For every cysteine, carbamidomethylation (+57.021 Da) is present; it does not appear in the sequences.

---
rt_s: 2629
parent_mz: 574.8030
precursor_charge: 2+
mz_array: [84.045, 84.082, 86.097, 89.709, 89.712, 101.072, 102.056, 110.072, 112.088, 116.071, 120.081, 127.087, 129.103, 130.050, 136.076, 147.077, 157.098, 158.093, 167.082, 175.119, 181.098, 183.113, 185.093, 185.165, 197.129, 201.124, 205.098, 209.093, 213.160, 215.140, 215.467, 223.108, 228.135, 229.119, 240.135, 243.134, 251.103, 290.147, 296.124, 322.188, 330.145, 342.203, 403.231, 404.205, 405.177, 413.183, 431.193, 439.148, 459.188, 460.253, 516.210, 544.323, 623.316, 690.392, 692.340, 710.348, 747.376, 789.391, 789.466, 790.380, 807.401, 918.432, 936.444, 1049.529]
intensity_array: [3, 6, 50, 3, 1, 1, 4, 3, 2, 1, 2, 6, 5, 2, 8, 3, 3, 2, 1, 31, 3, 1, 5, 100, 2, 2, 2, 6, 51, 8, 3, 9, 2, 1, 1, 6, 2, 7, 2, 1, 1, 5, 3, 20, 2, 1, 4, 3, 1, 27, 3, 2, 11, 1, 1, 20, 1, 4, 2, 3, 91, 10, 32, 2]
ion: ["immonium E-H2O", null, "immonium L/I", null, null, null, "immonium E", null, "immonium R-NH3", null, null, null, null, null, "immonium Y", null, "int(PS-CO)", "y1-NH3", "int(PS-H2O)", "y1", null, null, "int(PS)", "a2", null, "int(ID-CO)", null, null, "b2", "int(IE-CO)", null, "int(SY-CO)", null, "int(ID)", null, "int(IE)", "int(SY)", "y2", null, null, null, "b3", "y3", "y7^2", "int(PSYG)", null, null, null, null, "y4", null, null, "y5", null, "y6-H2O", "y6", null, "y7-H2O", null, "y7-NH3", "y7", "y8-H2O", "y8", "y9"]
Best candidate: VIEPSYGIDR, probability 99%
Modifications: none | Molecular formula: C51H81N13O17 | Mass error: +3.6 ppm | Explained intensity: 87% | Cleavages seen: 9 of 9 | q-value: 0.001 | Protein match: Glycine--tRNA ligase (glyS, Q6M0Q7) | Species: Methanococcus maripaludis

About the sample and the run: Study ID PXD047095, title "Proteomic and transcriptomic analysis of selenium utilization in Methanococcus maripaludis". Sample organism: Methanococcus maripaludis. Cell pellets lysed in urea/thiourea, reduced with DTT, alkylated with iodoacetamide, trypsin digested, ZipTip C18 desalted; nanoLC on Acclaim PepMap C18 with label-free DDA on a Q Exactive HF via NanoMate. Digestion enzyme: trypsin. These are HCD spectra.